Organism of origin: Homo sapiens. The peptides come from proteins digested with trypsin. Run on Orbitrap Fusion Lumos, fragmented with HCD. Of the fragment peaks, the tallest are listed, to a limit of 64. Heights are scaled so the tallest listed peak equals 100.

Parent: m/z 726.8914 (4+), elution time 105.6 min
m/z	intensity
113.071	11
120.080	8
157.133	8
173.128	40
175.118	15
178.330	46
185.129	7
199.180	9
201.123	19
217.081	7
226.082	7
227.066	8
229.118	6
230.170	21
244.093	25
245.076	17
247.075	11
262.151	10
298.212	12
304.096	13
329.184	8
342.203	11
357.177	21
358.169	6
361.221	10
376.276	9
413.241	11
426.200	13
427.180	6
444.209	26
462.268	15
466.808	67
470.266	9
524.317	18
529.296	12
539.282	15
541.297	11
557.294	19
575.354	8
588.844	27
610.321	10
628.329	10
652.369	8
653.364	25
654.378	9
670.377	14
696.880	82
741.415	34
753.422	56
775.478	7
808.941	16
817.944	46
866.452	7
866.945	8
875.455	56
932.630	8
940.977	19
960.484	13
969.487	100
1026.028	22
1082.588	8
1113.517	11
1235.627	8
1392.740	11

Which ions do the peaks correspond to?
| m/z | ion |
|---|---|
| 175.118 | y1 +R |
| 262.151 | y2 +S |
| 361.221 | y3 +V |
| 462.268 | y4 +T |
| 575.354 | y5 +L |
| 466.808 | y6(2+) +K[TMT6plex] |
| 524.317 | y7(2+) +D |
| 588.844 | y8(2+) +E |
| 653.364 | y9(2+) +E |
| 1392.740 | y10 +S |
| 696.880 | y10(2+) |
| 753.422 | y11(2+) +L |
| 817.944 | y12(2+) +E |
| 875.455 | y13(2+) +D |
| 940.977 | y14(2+) +M |
| 969.487 | y15(2+) +G |
| 1026.028 | y16(2+) +L |
| 201.123 | b2 +SL |
| 329.184 | b3 +Q |
| 444.209 | b4 +D |
| 557.294 | b5 +I |
| 670.377 | b6 +I |
| 741.415 | b7 +A |
| 808.941 | y12-H2O(2+) |
| 866.452 | y13-H2O(2+) |
| 866.945 | y13-NH3(2+) |
| 960.484 | y15-H2O(2+) |
| 426.200 | b4-H2O |
| 427.180 | b4-NH3 |
| 539.282 | b5-H2O |
| 652.369 | b6-H2O |
| 173.128 | a2 |
| 529.296 | a5 |
| 157.133 | internal IA-CO |
| 185.129 | internal IA |
| 217.081 | internal SE |
| 227.066 | internal DE-H2O |
| 229.118 | internal DI |
| 244.093 | internal QD |
| 245.076 | internal DE |
| 247.075 | internal MD |
| 298.212 | internal IIA |
| 304.096 | internal GMD |
| 342.203 | internal DII |
| 357.177 | internal LQD |
| 413.241 | internal DIIA |
| 230.170 | intact tag |

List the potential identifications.
1. SLQDIIAILGMDELSEEDK[TMT6plex]LTVSR 99%

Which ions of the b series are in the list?
b2, b3, b4, b5, b6 and b7.

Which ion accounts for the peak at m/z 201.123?
m/z 201.123: b2, the first 2 residues (SL), charge 1+.

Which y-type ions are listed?
y1, y2, y3, y4, y5, y6, y7, y8, y9, y10, y11, y12, y13, y14, y15 and y16.

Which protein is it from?
ATP synthase F(1) complex subunit beta, mitochondrial (ATP5F1B, P06576), residues 433 to 456.